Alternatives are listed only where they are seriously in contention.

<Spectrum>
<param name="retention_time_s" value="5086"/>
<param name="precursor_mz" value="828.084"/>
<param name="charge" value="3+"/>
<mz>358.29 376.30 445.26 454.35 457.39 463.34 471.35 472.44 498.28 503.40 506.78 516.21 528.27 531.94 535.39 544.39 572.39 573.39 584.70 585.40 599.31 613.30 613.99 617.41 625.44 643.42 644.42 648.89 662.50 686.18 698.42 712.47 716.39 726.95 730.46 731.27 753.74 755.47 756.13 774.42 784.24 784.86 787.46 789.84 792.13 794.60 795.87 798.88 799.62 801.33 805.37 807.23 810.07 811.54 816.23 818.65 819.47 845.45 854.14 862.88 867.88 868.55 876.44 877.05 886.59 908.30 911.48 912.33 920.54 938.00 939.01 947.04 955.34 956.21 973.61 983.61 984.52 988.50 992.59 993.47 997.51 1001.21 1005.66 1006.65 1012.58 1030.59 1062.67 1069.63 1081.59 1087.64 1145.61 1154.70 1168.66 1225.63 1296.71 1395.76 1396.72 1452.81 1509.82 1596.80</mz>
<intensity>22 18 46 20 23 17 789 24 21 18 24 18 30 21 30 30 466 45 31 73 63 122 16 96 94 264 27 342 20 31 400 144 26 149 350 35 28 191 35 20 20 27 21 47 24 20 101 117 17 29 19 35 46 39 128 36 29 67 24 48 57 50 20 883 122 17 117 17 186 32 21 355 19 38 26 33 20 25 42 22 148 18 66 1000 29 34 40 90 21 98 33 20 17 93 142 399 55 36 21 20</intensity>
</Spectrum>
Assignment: [TMT6plex]-LNQPYC[Carbamidomethyl]GYAVGGSGVSATPAQR 0.99
Modified residues: a TMT 6/10/11-plex tag on the N-terminus and carbamidomethylation on C6
Molecular formula: C104[13C]4H169N30[15N]O34S
Theoretical neutral mass: 2481.2273 Da
Share of listed intensity explained: 82%
Cleavages seen: 15 of 21
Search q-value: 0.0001
From protein: NLR family member X1 (NLRX1, Q86UT6)
Position in protein: 326-347
Organism: Homo sapiens
Neutral mass: 2481.230 Da
Explained peaks:
457.39: b2
471.35: y4
472.44: y4 M+1
544.39: y12^2
572.39: y5
573.39: y5 M+1
585.40: b3
613.30: b8^2
625.44: y6-H2O
643.42: y6
644.42: y6 M+1
648.89: b9^2
698.42: b10^2
712.47: y7-H2O
726.95: b11^2
730.46: y7
731.27: y7 M+1
755.47: b12^2
798.88: b13^2
811.54: y8-H2O
845.45: b5
877.05: b15^2
886.59: y9
911.48: b16-H2O^2
920.54: b16^2
947.04: b17-H2O^2
956.21: b17^2
973.61: y10
988.50: b6-NH3
997.51: b18-H2O^2
1005.66: b6
1006.65: b18^2
1012.58: y11-H2O
1030.59: y11
1062.67: b7
1069.63: y12-H2O
1081.59: b20-H2O^2
1087.64: y12
1145.61: b21-H2O^2
1225.63: b8
1296.71: b9
1395.76: b10
1396.72: b10 M+1
1452.81: b11
1509.82: b12
1596.80: b13

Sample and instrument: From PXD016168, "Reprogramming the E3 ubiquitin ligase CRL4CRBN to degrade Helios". The sample derives from Homo sapiens. Conditions of this sample: run type: fraction series; strain: Jurkat; material: cells; health: T-cell acute lymphoblastic leukemia cell line; time: 4 hours; tmt channels: vehicle (DMSO) x3, ALV1 1 µM, ALV2 1 µM; fraction: 14. Digestion of the proteins employed trypsin. Fragment spectra were generated by CID and measured on Orbitrap Fusion Lumos. Low-resolution MS/MS; allow 0.5 m/z on fragment masses.